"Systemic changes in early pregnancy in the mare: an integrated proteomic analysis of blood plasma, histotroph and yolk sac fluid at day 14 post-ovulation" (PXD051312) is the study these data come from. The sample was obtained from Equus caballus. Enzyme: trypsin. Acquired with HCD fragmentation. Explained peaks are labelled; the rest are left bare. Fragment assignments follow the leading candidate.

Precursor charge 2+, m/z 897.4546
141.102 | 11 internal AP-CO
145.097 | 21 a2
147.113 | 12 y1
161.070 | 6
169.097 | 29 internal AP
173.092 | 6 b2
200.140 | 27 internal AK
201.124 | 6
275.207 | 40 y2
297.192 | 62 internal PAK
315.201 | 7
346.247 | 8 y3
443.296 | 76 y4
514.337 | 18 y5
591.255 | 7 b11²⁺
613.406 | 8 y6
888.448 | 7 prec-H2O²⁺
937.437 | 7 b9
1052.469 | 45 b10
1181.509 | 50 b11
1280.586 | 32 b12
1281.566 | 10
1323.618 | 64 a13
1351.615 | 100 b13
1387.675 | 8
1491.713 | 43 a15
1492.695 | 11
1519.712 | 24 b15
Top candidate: TASFSESRADEVAPAKK
Posterior probability: 0.99
Chemical formula: C76H124N22O28
Calculated mass: 1792.8955 Da
Mass error: -0.5 ppm
Matched intensity: 94%
From protein: ATP-citrate synthase (ACLY, A0A3Q2KUC2)
Location: 450-466
Organism: Equus caballus
Neutral mass: 1792.895 Da
Order taken from the database: T1-A2, S3-A9